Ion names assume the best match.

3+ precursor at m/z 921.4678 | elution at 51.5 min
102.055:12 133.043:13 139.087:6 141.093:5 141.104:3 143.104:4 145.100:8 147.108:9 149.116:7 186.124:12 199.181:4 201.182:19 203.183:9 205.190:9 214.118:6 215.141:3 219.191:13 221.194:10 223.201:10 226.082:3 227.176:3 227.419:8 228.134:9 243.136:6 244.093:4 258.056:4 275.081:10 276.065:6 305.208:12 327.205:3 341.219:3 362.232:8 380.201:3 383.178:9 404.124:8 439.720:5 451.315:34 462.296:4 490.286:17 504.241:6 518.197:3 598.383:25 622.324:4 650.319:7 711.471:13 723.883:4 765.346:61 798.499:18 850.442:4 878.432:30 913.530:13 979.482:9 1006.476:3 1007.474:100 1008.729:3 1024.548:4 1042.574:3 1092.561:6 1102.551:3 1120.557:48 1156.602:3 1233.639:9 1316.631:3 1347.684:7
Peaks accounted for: y1 +K(itraq8) (451.315); y2 +F (598.383); y3 +L (711.471); y4 +S (798.499); y5 +N(deam) (913.530); y6 +E (1042.574); y7 +N (1156.602); y8 +C(cam) (1316.631); b1 +(itraq8)-G (362.232); b2 +Q (490.286); b3 +C(cam) (650.319); b4 +D (765.346); b5 +L (878.432); b6 +E (1007.474); b7 +L (1120.557); b8 +I (1233.639); b9 +N (1347.684); y6-H2O (1024.548); b7-H2O (1102.551); a2 (462.296); a3 (622.324); a6 (979.482); a7 (1092.561); int. NV-CO (186.124); int. LI-CO (199.181); int. NV (214.118); int. NE-H2O (226.082); int. LI (227.176); int. IN (228.134); int. NE (244.093); int. C(cam)N (275.081); int. C(cam)D (276.065); int. LIN (341.219); int. QC(cam)D (404.124); imm(E) (102.055); imm(C(cam)) (133.043)
Top candidate: (itraq8)-GQC(cam)DLELINVC(cam)NEN(deam)SLFK(itraq8) (almost certain)
Calculated mass: 2761.3876 Da; Precursor mass error: -2.2 ppm; Matched intensity: 74%; Cleavages seen: 17 of 17; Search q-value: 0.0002

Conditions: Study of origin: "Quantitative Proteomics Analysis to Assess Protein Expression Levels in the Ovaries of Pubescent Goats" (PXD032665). Source organism: Capra hircus. Recorded for this sample: strain: Anhui white goat; material: ovary; itraq mix: prepubertal and pubertal ovaries. Enzymatic digestion was performed using trypsin. Instrument = Q Exactive HF.